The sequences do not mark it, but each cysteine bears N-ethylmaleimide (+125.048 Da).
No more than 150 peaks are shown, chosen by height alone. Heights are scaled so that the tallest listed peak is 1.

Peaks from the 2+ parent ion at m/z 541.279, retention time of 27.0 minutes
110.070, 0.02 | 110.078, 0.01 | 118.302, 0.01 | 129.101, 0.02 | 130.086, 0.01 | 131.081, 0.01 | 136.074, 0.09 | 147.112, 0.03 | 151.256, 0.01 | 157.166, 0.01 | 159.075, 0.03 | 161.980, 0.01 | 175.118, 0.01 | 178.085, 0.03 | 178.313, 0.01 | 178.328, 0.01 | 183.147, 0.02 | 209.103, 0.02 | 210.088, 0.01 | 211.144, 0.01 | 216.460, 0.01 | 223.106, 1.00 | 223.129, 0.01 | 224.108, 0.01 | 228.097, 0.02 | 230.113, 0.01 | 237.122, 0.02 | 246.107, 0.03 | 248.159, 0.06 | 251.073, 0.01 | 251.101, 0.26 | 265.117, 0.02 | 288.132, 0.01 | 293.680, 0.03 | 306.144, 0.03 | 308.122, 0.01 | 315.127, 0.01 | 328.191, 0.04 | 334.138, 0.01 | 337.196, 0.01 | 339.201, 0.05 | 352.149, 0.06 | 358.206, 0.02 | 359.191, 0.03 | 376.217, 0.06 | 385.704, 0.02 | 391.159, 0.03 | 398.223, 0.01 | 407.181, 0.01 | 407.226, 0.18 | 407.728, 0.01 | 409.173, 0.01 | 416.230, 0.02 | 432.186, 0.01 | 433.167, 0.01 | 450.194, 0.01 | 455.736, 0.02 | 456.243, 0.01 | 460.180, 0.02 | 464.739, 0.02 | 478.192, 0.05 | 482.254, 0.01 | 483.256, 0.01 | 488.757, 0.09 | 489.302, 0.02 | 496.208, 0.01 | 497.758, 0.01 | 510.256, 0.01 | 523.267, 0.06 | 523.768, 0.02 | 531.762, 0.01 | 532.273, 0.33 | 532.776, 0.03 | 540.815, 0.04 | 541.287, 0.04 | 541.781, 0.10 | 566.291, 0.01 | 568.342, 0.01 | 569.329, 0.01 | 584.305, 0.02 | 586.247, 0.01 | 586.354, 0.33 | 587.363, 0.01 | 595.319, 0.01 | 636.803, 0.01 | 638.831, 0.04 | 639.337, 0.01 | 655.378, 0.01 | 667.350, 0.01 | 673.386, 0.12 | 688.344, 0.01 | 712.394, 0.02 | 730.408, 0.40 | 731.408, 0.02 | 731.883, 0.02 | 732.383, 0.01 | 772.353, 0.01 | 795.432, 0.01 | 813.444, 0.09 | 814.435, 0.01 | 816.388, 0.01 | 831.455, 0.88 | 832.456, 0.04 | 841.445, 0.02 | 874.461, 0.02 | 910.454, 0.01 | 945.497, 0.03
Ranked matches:
* SYTGSPIQTK, 0.99
Modifications: none; Share of listed intensity explained: 83%; Bond coverage: 9 of 9; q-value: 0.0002; Residues the ladder does not order: none
Fragment ions: 147.112 = y(1), 248.159 = y(2), 376.217 = y(3), 489.302 = y(4), 586.354 = y(5), 293.680 = y(5) 2+, 673.386 = y(6), 337.196 = y(6) 2+, 730.408 = y(7), 831.455 = y(8), 416.230 = y(8) 2+, 497.758 = y(9) 2+, 251.101 = b(2), 352.149 = b(3), 409.173 = b(4), 129.101 = y(1)-H2O, 130.086 = y(1)-NH3, 358.206 = y(3)-H2O, 359.191 = y(3)-NH3, 568.342 = y(5)-H2O, 569.329 = y(5)-NH3, 655.378 = y(6)-H2O, 328.191 = y(6)-H2O 2+, 712.394 = y(7)-H2O, 813.444 = y(8)-H2O, 814.435 = y(8)-NH3, 407.226 = y(8)-H2O 2+, 488.757 = y(9)-H2O 2+, 334.138 = b(3)-H2O, 391.159 = b(4)-H2O, 478.192 = b(5)-H2O, 816.388 = b(8)-H2O, 223.106 = a(2), 532.273 = p-H2O 2+, 131.081 = internal-TG-CO, 159.075 = internal-TG, 183.147 = internal-PI-CO, 211.144 = internal-PI, 228.097 = internal-TGS-H2O, 230.113 = internal-QT, 237.122 = internal-YT-CO, 246.107 = internal-TGS, 265.117 = internal-YT, 339.201 = internal-PIQ, 136.074 = imm(Y), 224.108 = a(2) isotope, 407.728 = y(8)-H2O 2+ isotope, 532.776 = p-H2O 2+ isotope, 587.363 = y(5) isotope, 731.408 = y(7) isotope, 832.456 = y(8) isotope

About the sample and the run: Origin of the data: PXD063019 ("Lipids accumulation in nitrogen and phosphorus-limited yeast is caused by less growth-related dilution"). The study's record names Yarrowia lipolytica and Rhodotorula toruloides. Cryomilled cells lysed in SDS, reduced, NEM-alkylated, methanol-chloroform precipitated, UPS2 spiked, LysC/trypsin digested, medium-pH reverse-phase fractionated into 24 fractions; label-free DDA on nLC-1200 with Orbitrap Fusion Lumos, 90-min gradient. Proteins were digested with trypsin. These are HCD spectra.